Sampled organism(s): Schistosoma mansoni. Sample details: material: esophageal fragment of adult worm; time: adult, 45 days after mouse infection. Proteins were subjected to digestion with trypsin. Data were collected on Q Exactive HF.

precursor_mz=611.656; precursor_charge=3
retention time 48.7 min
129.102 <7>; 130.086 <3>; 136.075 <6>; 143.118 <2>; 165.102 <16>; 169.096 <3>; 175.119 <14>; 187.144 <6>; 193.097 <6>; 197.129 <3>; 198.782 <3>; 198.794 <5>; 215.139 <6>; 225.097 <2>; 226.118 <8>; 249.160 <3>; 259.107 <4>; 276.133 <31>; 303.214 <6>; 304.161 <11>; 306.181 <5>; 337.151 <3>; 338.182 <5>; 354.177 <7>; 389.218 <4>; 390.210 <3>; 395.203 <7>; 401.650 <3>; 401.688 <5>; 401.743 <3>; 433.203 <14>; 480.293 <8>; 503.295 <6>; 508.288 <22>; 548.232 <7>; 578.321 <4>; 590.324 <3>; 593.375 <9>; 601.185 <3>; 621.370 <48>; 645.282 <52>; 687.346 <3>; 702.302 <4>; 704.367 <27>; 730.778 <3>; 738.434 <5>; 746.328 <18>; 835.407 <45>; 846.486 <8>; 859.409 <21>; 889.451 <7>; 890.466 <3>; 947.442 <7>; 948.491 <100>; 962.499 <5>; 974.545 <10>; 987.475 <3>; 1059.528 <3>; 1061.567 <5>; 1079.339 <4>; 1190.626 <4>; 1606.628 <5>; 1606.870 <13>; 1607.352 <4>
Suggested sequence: GISHIIPQQLTPDEER (prob. 99%)
Mods: none
Theoretical neutral mass: 1831.9428 Da
Backbone bonds with an ion: 11 of 15
Protein: Putative l-lactate dehydrogenase (G4VRF8)
Protein's organism: Schistosoma mansoni
Precursor neutral mass: 1831.946 Da
Residues whose order the peaks leave open: G1-H4, P7-Q8
Peak assignments: {"a2": 143.118, "y1": 175.119, "y2": 304.161, "int. ISH": 338.182, "int. PQQ": 354.177, "b4": 395.203, "y3": 433.203, "a5": 480.293, "b5": 508.288, "y4": 548.232, "a6": 593.375, "b6": 621.370, "y5": 645.282, "y6": 746.328, "b8": 846.486, "y7": 859.409, "b9": 974.545, "y8": 987.475}
Likely co-fragmented peptide: FQLMNSIQSR [z=2] - b2 276.133, b3 389.218, y3 390.210, y4 503.295, y5 590.324, y6 704.367, y7 835.407, y8 948.491